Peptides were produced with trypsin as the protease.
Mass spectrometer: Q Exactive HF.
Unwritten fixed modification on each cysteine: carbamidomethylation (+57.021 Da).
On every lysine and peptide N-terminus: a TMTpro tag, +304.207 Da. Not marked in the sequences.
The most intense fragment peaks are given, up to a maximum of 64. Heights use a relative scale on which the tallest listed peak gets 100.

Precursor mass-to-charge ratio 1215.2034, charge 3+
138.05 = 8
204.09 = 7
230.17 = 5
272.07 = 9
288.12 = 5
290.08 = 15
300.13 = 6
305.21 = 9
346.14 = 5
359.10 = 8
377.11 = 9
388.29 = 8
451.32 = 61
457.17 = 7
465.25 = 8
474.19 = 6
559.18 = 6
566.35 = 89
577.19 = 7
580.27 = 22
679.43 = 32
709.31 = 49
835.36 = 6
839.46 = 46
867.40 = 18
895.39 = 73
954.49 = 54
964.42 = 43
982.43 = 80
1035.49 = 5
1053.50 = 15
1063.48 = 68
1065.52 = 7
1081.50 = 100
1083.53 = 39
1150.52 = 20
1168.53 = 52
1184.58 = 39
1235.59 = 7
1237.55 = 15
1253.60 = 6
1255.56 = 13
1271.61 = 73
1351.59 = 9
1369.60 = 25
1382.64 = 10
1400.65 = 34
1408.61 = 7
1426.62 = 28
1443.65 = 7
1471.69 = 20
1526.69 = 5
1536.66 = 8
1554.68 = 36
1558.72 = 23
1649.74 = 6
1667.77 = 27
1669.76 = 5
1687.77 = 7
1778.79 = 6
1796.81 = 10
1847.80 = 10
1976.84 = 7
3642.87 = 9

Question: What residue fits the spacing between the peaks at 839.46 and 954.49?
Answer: The gap equals 115.03 and corresponds to aspartate (D), which has a residue mass of 115.03.

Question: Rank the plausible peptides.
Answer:
  CDEWSVSSNGQIECESAESTEDCIDK	0.99

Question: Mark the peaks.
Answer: 272.07 internal-EC-H2O; 288.12 internal-ESA; 290.08 internal-EC; 300.13 internal-NGQ; 305.21 whole tag; 346.14 internal-SSNG; 359.10 internal-CES-H2O; 377.11 internal-CES; 451.32 y(1); 465.25 b(1); 566.35 y(2); 580.27 b(2); 679.43 y(3); 709.31 b(3); 839.46 y(4); 867.40 a(4); 895.39 b(4); 954.49 y(5); 964.42 b(5)-H2O; 982.43 b(5); 1053.50 a(6); 1063.48 b(6)-H2O; 1065.52 y(6)-H2O; 1081.50 b(6); 1083.53 y(6); 1150.52 b(7)-H2O; 1168.53 b(7); 1184.58 y(7); 1237.55 b(8)-H2O; 1253.60 y(8)-H2O; 1255.56 b(8); 1271.61 y(8); 1351.59 b(9)-H2O; 1369.60 b(9); 1382.64 y(9)-H2O; 1400.65 y(9); 1408.61 b(10)-H2O; 1426.62 b(10); 1471.69 y(10); 1526.69 a(11); 1536.66 b(11)-H2O; 1554.68 b(11); 1558.72 y(11); 1649.74 b(12)-H2O; 1667.77 b(12); 1669.76 y(12)-H2O; 1687.77 y(12); 1778.79 b(13)-H2O; 1796.81 b(13); 1847.80 y(13); 1976.84 y(14)

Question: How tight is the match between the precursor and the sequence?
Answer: From the calculated m/z, 1215.2037, an error of -0.3 ppm follows.

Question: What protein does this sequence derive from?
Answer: Serotransferrin (Tf, P12346), residues 373 to 398 (shared; other genes: 1).